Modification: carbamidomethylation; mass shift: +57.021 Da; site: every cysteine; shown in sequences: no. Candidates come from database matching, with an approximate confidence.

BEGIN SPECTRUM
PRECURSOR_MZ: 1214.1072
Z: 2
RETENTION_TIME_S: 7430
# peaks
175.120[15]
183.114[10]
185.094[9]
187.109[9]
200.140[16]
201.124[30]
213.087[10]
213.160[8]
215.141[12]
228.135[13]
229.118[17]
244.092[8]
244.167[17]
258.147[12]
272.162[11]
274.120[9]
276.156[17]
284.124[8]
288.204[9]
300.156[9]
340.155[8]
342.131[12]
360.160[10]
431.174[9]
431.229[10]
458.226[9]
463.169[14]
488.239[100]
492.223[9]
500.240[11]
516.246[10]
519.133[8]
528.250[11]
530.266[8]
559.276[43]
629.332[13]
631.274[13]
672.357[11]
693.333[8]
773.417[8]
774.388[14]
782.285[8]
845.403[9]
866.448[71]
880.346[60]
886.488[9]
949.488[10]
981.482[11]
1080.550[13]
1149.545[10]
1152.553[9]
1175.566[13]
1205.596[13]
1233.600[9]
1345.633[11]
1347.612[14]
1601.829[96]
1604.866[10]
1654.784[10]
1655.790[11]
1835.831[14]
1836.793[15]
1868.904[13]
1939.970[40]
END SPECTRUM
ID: SLAQEIMHAVGDSSDITLAPDEK (90%)
Mods: none; Elemental formula: C102H167N27O39S; Monoisotopic mass: 2426.1635 Da; Error: +15.0 ppm; Share of listed intensity explained: 41%; Cleavages seen: 11 of 22; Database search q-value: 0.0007; Source protein: TIR domain-containing protein (NEMVEDRAFT_v1g243976, A7SAI7); Species: Nematostella vectensis; Observed mass: 2426.200 Da
Annotated peaks: 488.239 (y4), 559.276 (y5), 1939.970 (b19), 201.124 (b2), 276.156 (y2), 244.167 (a3), 1347.612 (y13), 228.135 (internal-AVG), 1205.596 (prec-NH3²⁺), 1175.566 (y11), 1080.550 (b10), 1868.904 (b18), 258.147 (y2-H2O), 342.131 (internal-PDE), 672.357 (y6), 1655.790 (b16+i), 272.162 (b3), 981.482 (b9), 183.114 (b2-H2O), 1654.784 (b16), 886.488 (y8), 284.124 (internal-APD), 773.417 (y7)

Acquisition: Source species: Nematostella vectensis. Conditions of this sample: material: whole polyps (3 females pooled); strain: North Carolina population; treatment: control (20 °C, normal conditions). Enzyme used for proteolysis: trypsin. Which instrument and fragmentation? Q Exactive and HCD.